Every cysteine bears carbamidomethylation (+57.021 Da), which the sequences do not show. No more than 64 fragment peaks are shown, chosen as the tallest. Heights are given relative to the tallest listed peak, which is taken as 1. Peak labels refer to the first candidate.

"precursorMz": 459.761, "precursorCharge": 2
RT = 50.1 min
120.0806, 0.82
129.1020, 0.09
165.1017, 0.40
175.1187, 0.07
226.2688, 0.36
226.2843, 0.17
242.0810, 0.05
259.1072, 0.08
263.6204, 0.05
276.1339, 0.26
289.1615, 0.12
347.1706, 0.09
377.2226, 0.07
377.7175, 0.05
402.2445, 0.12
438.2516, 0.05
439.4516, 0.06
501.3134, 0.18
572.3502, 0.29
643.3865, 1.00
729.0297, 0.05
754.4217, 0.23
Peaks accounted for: 175.1187 = y1; 289.1615 = y3; 402.2445 = y4; 501.3134 = y5; 572.3502 = y6; 643.3865 = y7; 276.1339 = b2; 347.1706 = b3; 754.4217 = y8-NH3; 377.7175 = y8-NH3(2+); 259.1072 = b2-NH3; 120.0806 = imm. F
Candidate: FQAAVLGGR
Probability correct: 0.99
Formula: C41H67N13O11
Monoisotopic mass: 917.5083 Da
Intensity explained: 71%
Bonds covered: 6 of 8
Protein match: CTLH domain-containing protein (CHLRE_08g382515v5, A0A2K3DI48)

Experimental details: Organisms in this study: Synechocystis sp. PCC 6803 and Chlamydomonas reinhardtii. Experimental condition: extract: co-immunoprecipitation eluate, in-gel trypsin digest. Digestion: trypsin. Peptides were fragmented with HCD.